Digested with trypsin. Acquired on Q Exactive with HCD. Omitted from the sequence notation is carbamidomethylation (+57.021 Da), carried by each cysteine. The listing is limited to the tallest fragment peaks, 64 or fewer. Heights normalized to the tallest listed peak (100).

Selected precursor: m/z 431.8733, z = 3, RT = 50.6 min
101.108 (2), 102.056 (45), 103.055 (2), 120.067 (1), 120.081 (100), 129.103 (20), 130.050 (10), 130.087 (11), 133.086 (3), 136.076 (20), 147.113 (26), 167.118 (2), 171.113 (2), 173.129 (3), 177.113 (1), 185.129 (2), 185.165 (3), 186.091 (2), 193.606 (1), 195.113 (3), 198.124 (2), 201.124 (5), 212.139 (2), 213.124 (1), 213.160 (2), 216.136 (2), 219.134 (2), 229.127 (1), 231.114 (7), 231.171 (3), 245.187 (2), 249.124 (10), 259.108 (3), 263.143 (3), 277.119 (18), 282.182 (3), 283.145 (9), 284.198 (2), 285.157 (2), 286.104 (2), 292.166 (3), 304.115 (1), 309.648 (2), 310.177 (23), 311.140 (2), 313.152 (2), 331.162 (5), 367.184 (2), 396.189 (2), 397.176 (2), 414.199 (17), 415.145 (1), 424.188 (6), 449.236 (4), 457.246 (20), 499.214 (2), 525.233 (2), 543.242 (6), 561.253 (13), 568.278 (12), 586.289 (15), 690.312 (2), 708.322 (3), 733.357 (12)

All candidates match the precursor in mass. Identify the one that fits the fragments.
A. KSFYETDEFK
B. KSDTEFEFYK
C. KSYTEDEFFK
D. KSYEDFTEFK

B (KSDTEFEFYK).

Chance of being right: 99%
Fragment annotation:
  101.11 a1+
  102.06 imm(E)
  120.08 imm(F)
  129.10 y1-H2O+
  130.09 y1-NH3+
  136.08 imm(Y)
  147.11 y1+
  198.12 b2-H2O+
  216.14 b2+
  229.13 y3++
  249.12 internal EF-CO
  259.11 internal EF-H2O
  277.12 internal EF
  283.15 internal FY-CO
  286.10 internal SDT-H2O
  292.17 y2-H2O+
  304.12 internal SDT
  310.18 y2+
  311.14 internal FY
  313.15 b3-H2O+
  331.16 b3+
  367.18 y5++
  414.20 b4-H2O+
  424.19 internal FEF
  457.25 y3+
  543.24 b5-H2O+
  561.25 b5+
  568.28 y4-H2O+
  586.29 y4+
  690.31 b6-H2O+
  708.32 b6+
  733.36 y5+